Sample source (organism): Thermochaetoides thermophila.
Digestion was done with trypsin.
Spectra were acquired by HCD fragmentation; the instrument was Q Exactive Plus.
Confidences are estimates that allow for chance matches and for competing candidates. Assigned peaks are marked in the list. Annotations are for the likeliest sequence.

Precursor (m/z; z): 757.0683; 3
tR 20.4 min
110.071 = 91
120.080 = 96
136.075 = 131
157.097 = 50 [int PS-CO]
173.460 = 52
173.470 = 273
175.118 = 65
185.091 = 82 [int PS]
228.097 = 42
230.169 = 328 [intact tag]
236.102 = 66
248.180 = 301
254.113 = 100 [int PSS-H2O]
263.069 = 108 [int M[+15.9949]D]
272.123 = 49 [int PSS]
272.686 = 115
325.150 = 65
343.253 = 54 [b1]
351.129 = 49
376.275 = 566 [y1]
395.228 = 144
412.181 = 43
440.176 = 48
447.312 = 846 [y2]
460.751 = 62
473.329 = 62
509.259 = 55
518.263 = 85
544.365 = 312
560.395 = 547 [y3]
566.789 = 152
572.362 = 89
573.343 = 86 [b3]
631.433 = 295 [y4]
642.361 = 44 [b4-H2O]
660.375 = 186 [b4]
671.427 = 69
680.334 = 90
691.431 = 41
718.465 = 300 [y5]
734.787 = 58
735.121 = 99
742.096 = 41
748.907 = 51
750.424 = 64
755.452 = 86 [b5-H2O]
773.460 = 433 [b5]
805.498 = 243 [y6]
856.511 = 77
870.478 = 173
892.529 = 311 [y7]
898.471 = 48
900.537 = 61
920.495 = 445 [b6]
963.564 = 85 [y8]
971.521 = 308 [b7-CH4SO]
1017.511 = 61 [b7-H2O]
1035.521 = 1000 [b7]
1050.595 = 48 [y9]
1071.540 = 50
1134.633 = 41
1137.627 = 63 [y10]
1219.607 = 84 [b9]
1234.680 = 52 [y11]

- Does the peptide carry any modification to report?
  Yes. Reportable: a TMT 6/10/11-plex tag on the N-terminus, oxidation on M6 and a TMT 6/10/11-plex tag on K18.

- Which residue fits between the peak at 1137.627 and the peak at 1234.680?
  Gap 97.053: proline (P), residue mass 97.053.

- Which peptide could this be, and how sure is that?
  1. [+229.1629]-ITESIM[+15.9949]DPSSASSSAIAK[+229.1629] | 99%